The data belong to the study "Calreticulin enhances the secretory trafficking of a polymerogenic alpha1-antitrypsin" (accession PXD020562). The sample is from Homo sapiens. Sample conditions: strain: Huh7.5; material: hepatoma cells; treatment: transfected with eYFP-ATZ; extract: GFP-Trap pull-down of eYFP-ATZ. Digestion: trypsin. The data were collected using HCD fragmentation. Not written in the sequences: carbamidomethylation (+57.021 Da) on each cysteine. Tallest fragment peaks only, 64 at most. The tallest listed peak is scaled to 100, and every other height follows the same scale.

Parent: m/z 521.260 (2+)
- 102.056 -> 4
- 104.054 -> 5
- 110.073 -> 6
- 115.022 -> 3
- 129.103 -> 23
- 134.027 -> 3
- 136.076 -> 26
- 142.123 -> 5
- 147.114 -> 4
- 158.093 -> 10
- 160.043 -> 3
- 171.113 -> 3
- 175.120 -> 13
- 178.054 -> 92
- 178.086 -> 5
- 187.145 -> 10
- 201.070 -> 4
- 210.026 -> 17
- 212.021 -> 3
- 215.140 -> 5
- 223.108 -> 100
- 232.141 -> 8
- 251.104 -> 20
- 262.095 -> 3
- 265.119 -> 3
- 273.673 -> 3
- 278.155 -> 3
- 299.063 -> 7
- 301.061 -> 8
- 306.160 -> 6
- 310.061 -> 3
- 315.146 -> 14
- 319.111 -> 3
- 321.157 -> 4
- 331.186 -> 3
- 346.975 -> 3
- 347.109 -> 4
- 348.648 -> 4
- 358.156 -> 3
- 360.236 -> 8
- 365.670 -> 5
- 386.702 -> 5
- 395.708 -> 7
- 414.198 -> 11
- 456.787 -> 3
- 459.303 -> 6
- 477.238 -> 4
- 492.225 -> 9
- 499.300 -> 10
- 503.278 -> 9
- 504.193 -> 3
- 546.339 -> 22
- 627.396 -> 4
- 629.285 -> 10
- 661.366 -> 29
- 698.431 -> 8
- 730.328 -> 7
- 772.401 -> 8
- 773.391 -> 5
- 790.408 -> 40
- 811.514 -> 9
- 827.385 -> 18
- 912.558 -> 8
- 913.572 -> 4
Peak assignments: 175.120 = y1; 306.160 = y2; 492.225 = y4; 629.285 = y5; 315.146 = y5^2; 730.328 = y6; 365.670 = y6^2; 827.385 = y7; 414.198 = y7^2; 215.140 = b2; 158.093 = y1-NH3; 187.145 = a2; 102.056 = imm E; 104.054 = imm M; 110.073 = imm H
Putative IDs:
1) LTPTHGEMR (prob. 99%)
Intensity explained: 19%; Bond coverage: 6 of 8; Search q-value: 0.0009; Residues the ladder does not order: L1-T2, G6-E7